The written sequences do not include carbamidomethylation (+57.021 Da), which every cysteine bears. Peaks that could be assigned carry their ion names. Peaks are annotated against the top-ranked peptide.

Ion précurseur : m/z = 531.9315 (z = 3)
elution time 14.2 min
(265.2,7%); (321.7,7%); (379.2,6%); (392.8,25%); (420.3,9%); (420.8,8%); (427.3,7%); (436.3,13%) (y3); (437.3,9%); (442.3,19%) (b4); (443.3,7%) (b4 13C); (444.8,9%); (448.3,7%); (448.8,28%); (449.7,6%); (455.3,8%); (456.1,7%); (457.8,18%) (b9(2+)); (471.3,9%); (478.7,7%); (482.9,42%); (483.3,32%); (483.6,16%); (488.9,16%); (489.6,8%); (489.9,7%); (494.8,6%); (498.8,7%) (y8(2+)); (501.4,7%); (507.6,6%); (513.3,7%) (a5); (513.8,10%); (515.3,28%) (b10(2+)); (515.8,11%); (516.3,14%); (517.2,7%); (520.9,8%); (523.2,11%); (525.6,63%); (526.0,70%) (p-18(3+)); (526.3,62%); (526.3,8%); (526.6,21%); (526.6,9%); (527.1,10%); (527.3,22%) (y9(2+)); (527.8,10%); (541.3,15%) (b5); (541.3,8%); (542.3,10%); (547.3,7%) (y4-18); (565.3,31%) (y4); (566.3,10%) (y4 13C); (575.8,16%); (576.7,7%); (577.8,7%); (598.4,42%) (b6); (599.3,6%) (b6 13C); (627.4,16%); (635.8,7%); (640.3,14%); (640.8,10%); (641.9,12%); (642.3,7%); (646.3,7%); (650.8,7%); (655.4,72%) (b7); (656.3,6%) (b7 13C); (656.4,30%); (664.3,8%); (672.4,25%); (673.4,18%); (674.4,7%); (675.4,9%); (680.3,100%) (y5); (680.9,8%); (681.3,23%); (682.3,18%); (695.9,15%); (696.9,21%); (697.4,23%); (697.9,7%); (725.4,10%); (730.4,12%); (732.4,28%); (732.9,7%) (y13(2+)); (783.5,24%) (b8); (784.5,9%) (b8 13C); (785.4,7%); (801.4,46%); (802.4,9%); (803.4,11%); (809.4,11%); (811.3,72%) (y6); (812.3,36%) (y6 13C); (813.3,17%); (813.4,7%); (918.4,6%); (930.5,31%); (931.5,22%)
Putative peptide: ERGVVGGKMDENRF
Chance of being right: 99%
Other contenders: -
Elemental formula: C66H108N22O22S
Monoisotopic mass: 1592.7729 Da
Backbone bonds with an ion: 9 of 13
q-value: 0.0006
Protein: Dihydropyrimidinase-related protein 5 (DPYSL5, Q9BPU6)
Residues: 360-373
Observed mass: 1592.773 Da

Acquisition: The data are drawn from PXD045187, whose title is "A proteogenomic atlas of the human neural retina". This one is from Homo sapiens. Sample details: material: neural retina; clinical group: healthy (no visual impairment). The proteins underwent chymotrypsin digestion. The instrument was timsTOF Pro 2. Fragment masses are of low resolution, good to about 0.5 m/z.